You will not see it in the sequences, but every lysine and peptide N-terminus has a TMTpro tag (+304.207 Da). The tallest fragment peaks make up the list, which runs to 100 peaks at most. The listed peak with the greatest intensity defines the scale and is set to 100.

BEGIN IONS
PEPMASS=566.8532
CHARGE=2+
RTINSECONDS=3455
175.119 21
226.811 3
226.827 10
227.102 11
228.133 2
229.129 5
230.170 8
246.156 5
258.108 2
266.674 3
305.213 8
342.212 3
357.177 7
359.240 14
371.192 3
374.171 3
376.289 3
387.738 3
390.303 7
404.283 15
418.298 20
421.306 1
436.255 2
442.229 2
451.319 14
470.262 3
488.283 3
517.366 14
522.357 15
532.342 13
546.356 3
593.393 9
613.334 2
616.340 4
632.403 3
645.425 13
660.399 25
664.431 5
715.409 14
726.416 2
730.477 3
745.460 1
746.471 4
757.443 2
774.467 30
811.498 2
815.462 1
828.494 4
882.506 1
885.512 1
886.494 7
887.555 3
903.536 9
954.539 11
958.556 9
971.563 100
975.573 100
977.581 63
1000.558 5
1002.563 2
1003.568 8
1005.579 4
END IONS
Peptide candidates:
1. IVQEIAR - 98%
Mods: only the fixed ones | Precursor error: -1.6 ppm | Explained intensity: 27% | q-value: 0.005 | Organism: Bdellovibrio bacteriovorus | Observed mass: 1131.692 Da | Order not fixed by the main ion series: none
Assigned peaks: 774.467 is b4, 175.119 is y1, 418.298 is b1, 517.366 is b2, 359.240 is y3, 715.409 is y6, 645.425 is b3, 305.213 is tag ion, 390.303 is a1, 357.177 is int VQE, 229.129 is y2-NH3, 246.156 is y2, 616.340 is y5, 746.471 is a4, 887.555 is b5, 470.262 is int VQEI, 371.192 is int QEI, 488.283 is y4, 342.212 is y3-NH3, 757.443 is b4-NH3, 442.229 is int QEIA
Probably mixed in: VQQPEFAAAK (3+), giving 451.319 is y1, 522.357 is y2, 532.342 is b2, 593.393 is y3, 660.399 is b3, 664.431 is y4, 811.498 is y5, 886.494 is b5

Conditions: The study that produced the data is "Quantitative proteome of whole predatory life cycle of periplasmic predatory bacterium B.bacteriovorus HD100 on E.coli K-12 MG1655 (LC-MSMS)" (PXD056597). The sample was taken from Bdellovibrio bacteriovorus HD100. The proteins had been digested by trypsin. What were the spectra measured on? Orbitrap Fusion Lumos.